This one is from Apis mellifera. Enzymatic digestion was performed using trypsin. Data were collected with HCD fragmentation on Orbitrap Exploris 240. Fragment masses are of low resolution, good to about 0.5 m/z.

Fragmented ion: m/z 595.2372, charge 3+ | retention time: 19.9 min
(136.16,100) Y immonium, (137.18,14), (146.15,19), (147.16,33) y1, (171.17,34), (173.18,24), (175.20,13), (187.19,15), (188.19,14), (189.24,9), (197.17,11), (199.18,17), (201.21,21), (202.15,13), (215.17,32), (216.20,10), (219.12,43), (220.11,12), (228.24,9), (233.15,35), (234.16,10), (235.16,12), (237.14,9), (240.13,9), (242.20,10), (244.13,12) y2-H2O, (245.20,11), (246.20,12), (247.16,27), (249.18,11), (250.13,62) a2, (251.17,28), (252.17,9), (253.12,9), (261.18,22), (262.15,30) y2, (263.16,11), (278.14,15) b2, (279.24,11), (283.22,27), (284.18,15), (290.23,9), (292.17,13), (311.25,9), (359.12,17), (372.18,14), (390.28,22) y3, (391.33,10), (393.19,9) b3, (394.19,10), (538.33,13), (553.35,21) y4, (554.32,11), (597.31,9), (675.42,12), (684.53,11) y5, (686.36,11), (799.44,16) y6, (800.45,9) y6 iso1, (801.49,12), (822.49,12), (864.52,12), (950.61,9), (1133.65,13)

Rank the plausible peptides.
NYDMESNMDMYKDK
Match confidence: 0.99
Other contenders: n/a

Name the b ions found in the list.
b2 and b3.